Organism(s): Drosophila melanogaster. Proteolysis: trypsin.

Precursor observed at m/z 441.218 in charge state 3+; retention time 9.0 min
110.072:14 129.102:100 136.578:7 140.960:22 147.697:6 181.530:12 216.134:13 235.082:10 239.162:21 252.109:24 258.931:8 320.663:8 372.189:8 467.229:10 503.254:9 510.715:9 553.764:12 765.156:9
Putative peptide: SKNHTNHNQNK
Match probability: 90%
Close rivals: none
PTMs: none | Formula: C52H84N22O19 | Theoretical neutral mass: 1320.6283 Da | Matched intensity: 58% | Cleavages seen: 4 of 10 | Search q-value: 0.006 | Residues whose order the peaks leave open: S1-K2, N3-H4, T5-N6, N8-K11
Peaks accounted for:
* 110.072 = imm(H)
* 129.102 = y1-H2O
* 216.134 = b2
* 320.663 = y5++
* 372.189 = y3-NH3
* 467.229 = b4
* 503.254 = y4
* 553.764 = y9++